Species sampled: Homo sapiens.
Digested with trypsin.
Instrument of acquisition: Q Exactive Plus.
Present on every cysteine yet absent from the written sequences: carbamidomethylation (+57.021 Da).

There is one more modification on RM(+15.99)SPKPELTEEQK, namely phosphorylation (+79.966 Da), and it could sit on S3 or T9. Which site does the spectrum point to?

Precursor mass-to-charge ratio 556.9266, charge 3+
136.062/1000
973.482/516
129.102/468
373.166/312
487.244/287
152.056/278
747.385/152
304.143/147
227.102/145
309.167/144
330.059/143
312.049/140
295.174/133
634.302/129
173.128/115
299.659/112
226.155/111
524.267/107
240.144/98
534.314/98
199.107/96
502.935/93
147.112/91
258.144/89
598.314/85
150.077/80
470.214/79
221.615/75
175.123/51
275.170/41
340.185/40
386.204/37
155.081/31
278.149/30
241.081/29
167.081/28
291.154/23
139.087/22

So it is S3: RM(+15.99)S(+79.97)PKPELTEEQK. The fragment evidence, y8++ at 487.244, y6 at 747.385 and y8 at 973.482, agrees with S3 but not with T9.

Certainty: 99%
Peak assignments: 129.102 [y1-H2O], 147.112 [y1], 240.144 [b2-CH4SO], 258.144 [y2-NH3], 275.170 [y2], 299.659 [b5-H3PO4++], 304.143 [b2], 340.185 [int(PEL)], 373.166 [b3-H3PO4], 386.204 [y3-H2O], 470.214 [b4-H3PO4], 487.244 [y8++], 524.267 [prec-H3PO4+++], 598.314 [b5-H3PO4], 634.302 [y5], 747.385 [y6], 973.482 [y8]